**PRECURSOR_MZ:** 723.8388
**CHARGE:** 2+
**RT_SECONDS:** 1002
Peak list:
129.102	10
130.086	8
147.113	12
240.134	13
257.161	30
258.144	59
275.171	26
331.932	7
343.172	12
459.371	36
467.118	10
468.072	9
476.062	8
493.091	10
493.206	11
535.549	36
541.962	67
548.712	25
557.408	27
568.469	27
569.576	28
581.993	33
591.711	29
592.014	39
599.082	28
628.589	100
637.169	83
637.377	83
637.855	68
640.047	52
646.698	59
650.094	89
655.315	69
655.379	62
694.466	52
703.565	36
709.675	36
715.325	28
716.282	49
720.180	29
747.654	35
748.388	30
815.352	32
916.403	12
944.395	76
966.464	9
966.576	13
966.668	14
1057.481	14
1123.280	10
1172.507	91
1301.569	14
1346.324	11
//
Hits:
1. RADEEDVELDQK [very high]
Monoisotopic mass: 1445.6634 Da
Precursor mass error: -0.3 ppm
Cleavages seen: 7 of 11
Protein's organism: Spironucleus salmonicida
Precursor neutral mass: 1445.663 Da
Interpreted peaks: 129.102 [y1-18] | 130.086 [y1-17] | 147.113 [y1] | 257.161 [y2-18] | 258.144 [y2-17] | 275.171 [y2] | 343.172 [b3] | 715.325 [prec-17(2+)] | 716.282 [b6] | 815.352 [b7] | 916.403 [a8] | 944.395 [b8] | 1057.481 [b9] | 1172.507 [b10]

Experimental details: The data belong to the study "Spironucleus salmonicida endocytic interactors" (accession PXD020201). The origin of the sample is Spironucleus salmonicida. The sample: extract: native anti-HA co-immunoprecipitation eluate. Peptides were generated by digestion with trypsin. Data were collected on Orbitrap Fusion Lumos.